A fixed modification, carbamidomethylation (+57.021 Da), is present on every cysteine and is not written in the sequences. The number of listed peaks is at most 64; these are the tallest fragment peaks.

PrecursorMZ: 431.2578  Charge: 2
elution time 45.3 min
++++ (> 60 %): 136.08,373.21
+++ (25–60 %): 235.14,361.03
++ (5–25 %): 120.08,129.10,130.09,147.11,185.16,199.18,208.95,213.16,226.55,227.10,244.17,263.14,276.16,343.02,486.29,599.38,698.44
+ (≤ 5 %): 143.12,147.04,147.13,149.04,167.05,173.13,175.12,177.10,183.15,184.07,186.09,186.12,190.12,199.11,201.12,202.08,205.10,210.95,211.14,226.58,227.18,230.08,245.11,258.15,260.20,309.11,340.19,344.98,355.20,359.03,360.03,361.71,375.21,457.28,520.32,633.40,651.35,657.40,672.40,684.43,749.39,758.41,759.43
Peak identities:
- 129.10: y1-H2O
- 130.09: y1-NH3
- 136.08: imm. Y
- 147.11: y1
- 183.15: int(IP-CO)
- 185.16: int(VI-CO)
- 199.11: int(PE-CO)
- 199.18: int(II-CO)
- 211.14: int(IP)
- 213.16: int(VI)
- 227.10: int(PE)
- 227.18: int(II)
- 235.14: a2
- 258.15: y2-H2O
- 263.14: b2
- 276.16: y2
- 340.19: int(IPE)
- 355.20: y3-H2O
- 373.21: y3
- 486.29: y4
- 599.38: y5
- 698.44: y6
Peptide: YVIIPEK
Est. probability: 0.99
Could also be: none in contention
Molecular formula: C42H68N8O11
Calculated monoisotopic mass: 860.5008 Da
Precursor mass error: +0.3 ppm
Intensity explained: 70%
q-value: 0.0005
Protein match: 4Fe-4S dicluster domain-containing protein (CBS1_01715, A0ABX5QUE9)

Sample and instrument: Derived from Fervidobacterium changbaicum. The proteins had been digested by trypsin. MS instrument: Orbitrap Exploris 480.